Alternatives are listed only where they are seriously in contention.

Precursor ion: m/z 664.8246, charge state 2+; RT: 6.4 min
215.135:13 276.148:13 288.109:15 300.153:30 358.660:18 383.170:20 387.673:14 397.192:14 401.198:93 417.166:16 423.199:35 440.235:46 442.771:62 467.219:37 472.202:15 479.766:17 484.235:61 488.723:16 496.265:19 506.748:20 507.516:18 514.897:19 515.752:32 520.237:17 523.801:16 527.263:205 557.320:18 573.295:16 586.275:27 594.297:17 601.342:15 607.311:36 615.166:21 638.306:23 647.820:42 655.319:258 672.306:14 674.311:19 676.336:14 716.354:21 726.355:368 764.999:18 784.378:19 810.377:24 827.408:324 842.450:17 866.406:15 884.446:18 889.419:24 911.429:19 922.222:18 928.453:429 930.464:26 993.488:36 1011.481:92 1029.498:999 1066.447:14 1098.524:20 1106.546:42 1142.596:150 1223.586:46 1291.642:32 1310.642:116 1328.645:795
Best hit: DAITTTAQSHQR - 0.99
Modifications: none
Chemical formula: C53H89N19O21
Precursor error: -10.1 ppm
Backbone bonds with an ion: 9 of 11
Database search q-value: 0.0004
Measured neutral mass: 1327.635 Da
Order not shown by the fragments: H10-R12
Fragment assignments: y3 (440.24), y4 (527.26), y5 (655.32), y6 (726.36), y7 (827.41), y8 (928.45), y9 (1029.50), y10 (1142.60), y11^2 (607.31), b3 (300.15), b4 (401.20), b9 (889.42), y3-NH3 (423.20), y5-NH3 (638.31), y7-NH3 (810.38), y8-NH3 (911.43), y9-H2O (1011.48), y9-NH3^2 (506.75), b5-H2O (484.24), b8-H2O (784.38), precursor (1328.65), int. IT (215.14)

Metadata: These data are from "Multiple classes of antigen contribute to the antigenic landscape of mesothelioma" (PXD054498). Organism of origin: Homo sapiens. Conditions of this sample: material: pleural effusion cells; clinical group: epithelioid malignant pleural mesothelioma; extract: HLA class I peptides (W6/32 immunoprecipitation). Data were acquired on peptides that had not been treated with a protease. The instrument was Bruker Daltonics timsTOF series.